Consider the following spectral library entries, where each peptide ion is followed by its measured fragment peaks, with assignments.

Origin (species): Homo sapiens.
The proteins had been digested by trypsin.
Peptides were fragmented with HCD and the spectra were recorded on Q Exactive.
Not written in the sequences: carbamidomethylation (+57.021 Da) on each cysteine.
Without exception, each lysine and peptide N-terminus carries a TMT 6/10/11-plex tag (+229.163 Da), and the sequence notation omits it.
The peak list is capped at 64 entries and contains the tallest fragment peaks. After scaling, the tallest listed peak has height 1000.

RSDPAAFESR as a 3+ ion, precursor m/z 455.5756
(110.071 27) (112.087 20) [Imm-R-NH3] (116.071 23) (120.081 87) [Imm-F] (141.102 25) [int(PA-CO)] (158.092 56) [y1-NH3]
(169.097 68) [int(PA)] (175.119 104) [y1] (178.181 17) (178.184 101) (178.191 327) (191.118 25)
(193.634 22) (193.639 70) [b1(2+)] (223.158 212) (230.170 44) [intact tag] (237.156 56) [b2(2+)] (240.134 108) [int(PAA)]
(243.672 28) (245.125 42) [y2-NH3] (245.669 35) (248.181 31) (249.671 21) (256.140 21)
(258.677 655) (262.151 184) [y2] (277.119 17) [int(FE)] (279.663 18) (282.174 16) (294.168 21)
(294.669 1000) [b3(2+)] (318.992 15) (345.234 17) (359.209 25) (369.245 19) (373.185 22) [y3-H2O]
(378.715 30) [b5(2+)] (387.203 26) [int(PAAF)] (391.194 28) [y3] (400.236 23) (414.233 49) [b6(2+)] (424.304 15)
(426.923 19) (430.206 26) (433.215 25) (434.289 17) (487.769 27) [b7(2+)] (516.247 24) [int(PAAFE)]
(538.263 63) [y4] (571.306 103) [b3-NH3] (588.332 35) [b3] (604.844 17) (609.302 58) [y5] (680.340 44) [y6]
(739.397 18) [b5-NH3] (759.384 35) [y7-H2O] (760.367 34) [y7-NH3] (777.393 382) [y7] (809.950 18) (827.460 45) [b6]
(889.811 16) (1001.063 17) (1097.363 19) (1330.374 16)
Match probability: 99%

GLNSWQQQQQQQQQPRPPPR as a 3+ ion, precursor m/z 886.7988
(101.071 178) [Imm-Q] (112.087 110) [Imm-R-NH3] (143.082 89) (146.092 101) (159.092 296) [Imm-W] (171.077 142)
(175.119 211) [y1] (178.187 542) (212.139 107) (230.170 322) [intact tag] (239.114 129) (240.098 340)
(248.181 141) (254.161 126) [y2-H2O] (255.145 85) [y2-NH3] (257.125 364) [int(QQ)] (272.172 146) [y2] (287.192 203) [b1]
(300.119 95) (309.193 131) (345.198 196) (351.130 174) (352.198 103) [y3-NH3] (360.220 89) [y6(2+)]
(367.173 92) (368.157 274) (369.225 169) [y3] (372.180 129) (372.281 171) [a2] (385.184 160) [int(QQQ)]
(400.276 180) [b2] (406.245 142) (449.251 221) [y4-NH3] (466.278 1000) [y4] (496.215 102) (514.320 278) [b3]
(531.262 137) (573.358 148) [a4] (601.352 531) [b4] (679.353 262) (702.405 380) [y6-NH3] (743.352 162)
(759.437 257) [a5] (787.433 362) [b5] (807.412 279) (830.464 86) [y7-NH3] (881.458 407) (915.491 306) [b6]
(922.438 96) (936.987 97) (958.513 106) (1030.025 138) (1043.549 220) [b7] (1073.542 106)
(1083.561 88) (1086.581 144) [y9-NH3] (1130.562 159) (1171.609 129) [b8] (1215.622 146) (1221.549 125)
(1242.623 238) (1244.125 97) (1251.134 721) (1300.678 97)
Match probability: 99%

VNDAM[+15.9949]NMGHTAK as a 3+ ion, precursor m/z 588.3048
(104.053 112) [Imm-M] (110.071 785) [Imm-H] (167.093 171) [int(GH-CO)] (175.119 140) (178.188 957) (195.088 189) [int(GH)]
(230.170 477) [intact tag] (235.119 83) (239.114 57) [int(HT)] (248.181 224) (301.244 112) [a1] (329.239 141) [b1]
(334.208 269) [y4-H2O(2+)] (343.214 99) [y4(2+)] (343.716 114) (362.719 143) [y5-H2O(2+)] (376.276 585) [y1] (388.695 56)
(391.207 53) (413.717 66) (443.282 84) [b2] (447.313 738) [y2] (486.326 73) (530.313 54) [a3]
(530.350 70) [y3-H2O] (534.250 69) (537.623 91) (544.307 64) (548.361 1000) [y3] (554.273 110)
(555.628 80) (556.825 125) (558.309 688) [b3] (558.344 71) (561.303 353) (567.306 217)
(567.335 153) (568.669 94) (571.806 75) (575.305 77) (580.321 52) (582.636 62)
(586.269 58) (618.297 52) (629.347 325) [b4] (685.421 192) [y4] (687.786 93) (712.384 188) [b5-CH4SO]
(742.442 227) [y5] (772.900 64) (776.382 119) [b5] (798.433 74) (826.429 285) [b6-CH4SO] (890.427 106) [b6]
(891.428 117) [b6 13C] (929.474 56) (930.478 65) (957.468 117) [b7-CH4SO] (997.464 50) (998.469 55)
(1014.490 175) [b8-CH4SO] (1015.492 322) (1079.490 73) (1244.949 51)
Match probability: 99%